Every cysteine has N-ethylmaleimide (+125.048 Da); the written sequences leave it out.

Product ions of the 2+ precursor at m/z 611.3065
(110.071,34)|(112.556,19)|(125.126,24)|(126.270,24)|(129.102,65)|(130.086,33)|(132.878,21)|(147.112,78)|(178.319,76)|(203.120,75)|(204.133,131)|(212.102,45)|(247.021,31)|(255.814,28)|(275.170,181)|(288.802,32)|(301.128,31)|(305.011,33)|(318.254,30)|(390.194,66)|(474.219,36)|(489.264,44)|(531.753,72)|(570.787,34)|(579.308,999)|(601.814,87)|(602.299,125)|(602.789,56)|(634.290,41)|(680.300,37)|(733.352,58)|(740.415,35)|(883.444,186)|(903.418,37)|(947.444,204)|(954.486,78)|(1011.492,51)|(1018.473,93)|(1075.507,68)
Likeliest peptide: RMM(ox)QAVVDAGK
Confidence: 55%
Close rivals: RM(ox)MQAVVDAGK, 45%
The fragments leave the site open.
From protein: Acyl-CoA N-acyltransferase (FGENESH: predicted gene_3.40, A0A0K3CA32)
Residues: 336-346
Taxon: Rhodotorula toruloides
Precursor neutral mass: 1220.598 Da
Ions assigned for the leading candidate: [(129.102, "y1-H2O"), (130.086, "y1-NH3"), (147.112, "y1"), (204.133, "y2"), (275.170, "y3"), (390.194, "y4"), (474.219, "b8++"), (489.264, "y5"), (579.308, "precursor-CH4SO++"), (602.299, "precursor-H2O++"), (602.789, "precursor-NH3++"), (634.290, "b5"), (733.352, "b6"), (883.444, "b8-CH4SO"), (947.444, "b8"), (1011.492, "b10-CH4SO"), (1018.473, "b9"), (1075.507, "b10")]

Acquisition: The study's record names Yarrowia lipolytica and Rhodotorula toruloides. Conditions of this sample: strain: IFO0880; material: cells; method: label-free data-dependent acquisition, Orbitrap Fusion Lumos. The protease here was trypsin. Fragmentation type: HCD.